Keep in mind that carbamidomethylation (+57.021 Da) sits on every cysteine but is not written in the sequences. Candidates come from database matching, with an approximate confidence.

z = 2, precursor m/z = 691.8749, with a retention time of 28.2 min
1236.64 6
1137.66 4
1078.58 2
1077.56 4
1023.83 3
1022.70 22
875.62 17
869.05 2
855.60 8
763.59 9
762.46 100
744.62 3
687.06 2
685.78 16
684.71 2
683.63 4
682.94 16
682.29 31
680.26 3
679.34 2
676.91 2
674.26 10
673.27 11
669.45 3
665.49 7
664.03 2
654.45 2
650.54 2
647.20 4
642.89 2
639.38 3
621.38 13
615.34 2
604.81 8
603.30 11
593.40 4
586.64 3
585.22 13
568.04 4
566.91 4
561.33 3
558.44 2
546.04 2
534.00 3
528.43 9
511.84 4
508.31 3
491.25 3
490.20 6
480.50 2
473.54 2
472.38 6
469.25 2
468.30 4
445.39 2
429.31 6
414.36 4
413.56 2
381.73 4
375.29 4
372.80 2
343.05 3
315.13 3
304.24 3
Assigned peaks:
* 528.43 = y6
* 665.49 = y7 +H
* 762.46 = y8 +P
* 875.62 = y9 +I
* 1022.70 = y10 +F
* 508.31 = b5
* 621.38 = b6 +I
* 855.60 = b8 +PH
* 1137.66 = b12
* 1236.64 = b13 +V
* 603.30 = b6-H2O
* 593.40 = a6
* 682.94 = parent-H2O++
* 763.59 = y8 iso1
* 1023.83 = y10 iso1
Top hit: SSSVFIPHGPGAVK
Assignment confidence: very strong, 99%
Alternative assignments: none found
Neutral mass: 1381.735 Da
Residues whose order the peaks leave open: S1-V4, G9-A12

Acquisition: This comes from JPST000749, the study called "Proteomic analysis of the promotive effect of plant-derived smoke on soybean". The sample: organism: Glycine max (soybean). Proteins were proteolysed with trypsin. Instrument = LTQ Orbitrap. The fragment scans are low resolution (about ±0.5 m/z).